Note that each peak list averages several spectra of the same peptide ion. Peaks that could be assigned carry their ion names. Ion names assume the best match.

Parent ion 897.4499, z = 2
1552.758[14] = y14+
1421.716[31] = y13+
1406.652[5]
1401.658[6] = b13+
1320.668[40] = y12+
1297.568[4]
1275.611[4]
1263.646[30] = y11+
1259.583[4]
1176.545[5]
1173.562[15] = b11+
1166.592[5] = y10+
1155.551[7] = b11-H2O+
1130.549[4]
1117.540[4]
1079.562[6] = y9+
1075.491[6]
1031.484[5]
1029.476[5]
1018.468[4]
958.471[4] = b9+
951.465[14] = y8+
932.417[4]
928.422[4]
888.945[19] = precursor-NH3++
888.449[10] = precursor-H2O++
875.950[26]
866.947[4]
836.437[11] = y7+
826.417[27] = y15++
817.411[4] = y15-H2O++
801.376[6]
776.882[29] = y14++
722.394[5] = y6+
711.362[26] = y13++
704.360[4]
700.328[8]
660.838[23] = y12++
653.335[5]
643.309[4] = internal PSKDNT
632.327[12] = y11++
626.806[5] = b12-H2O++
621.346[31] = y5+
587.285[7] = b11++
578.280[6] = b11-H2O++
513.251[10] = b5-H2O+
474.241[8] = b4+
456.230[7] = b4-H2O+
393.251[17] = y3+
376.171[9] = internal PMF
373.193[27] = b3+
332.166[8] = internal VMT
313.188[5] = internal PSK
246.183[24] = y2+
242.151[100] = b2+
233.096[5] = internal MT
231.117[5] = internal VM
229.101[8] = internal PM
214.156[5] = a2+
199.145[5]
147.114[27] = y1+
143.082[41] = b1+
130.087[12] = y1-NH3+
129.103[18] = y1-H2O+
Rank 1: (+43.01)-VVMTGPSKDNTPMFVK [99%]
Molecular formula: C78H128N20O24S2 | Cleavages seen: 14 of 15 | Protein match: Glyceraldehyde-3-phosphate dehydrogenase A (gapA, P0A9B2) | Location: 117-132 | Residues the ladder does not order: P12-M13

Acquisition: Sample species: Escherichia coli. Fragmentation: HCD.